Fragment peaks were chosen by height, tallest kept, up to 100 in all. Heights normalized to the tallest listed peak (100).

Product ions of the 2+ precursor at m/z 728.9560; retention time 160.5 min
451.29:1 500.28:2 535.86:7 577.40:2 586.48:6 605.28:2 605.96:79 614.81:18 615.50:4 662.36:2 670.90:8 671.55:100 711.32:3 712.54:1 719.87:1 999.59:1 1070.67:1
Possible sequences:
1. (+304.21)-ALIGNILATGLP - 60%
2. something unlisted - 40%
Marked peaks: 999.59 b7; 1070.67 b8

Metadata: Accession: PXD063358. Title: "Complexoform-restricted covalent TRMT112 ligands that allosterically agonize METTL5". Sample source (organism): Homo sapiens. Conditions of this sample: strain: Ramos; material: cells; extract: streptavidin enrichment of probe-labelled proteins (protein-directed ABPP); method: TMT multiplex, MS3, Orbitrap; multiplexed conditions: DMSO or competitors FWG-1A, FWG-1B, FWG-2A, FWG-2B (50 µM, 3 h) followed by alkyne probes FWG-3A, FWG-3B, FWG-4A, FWG-4B (10 µM, 1 h); fraction: 10. Proteins were cut into peptides with trypsin. Fragmented using CID. Fragment masses are of low resolution, good to about 0.5 m/z.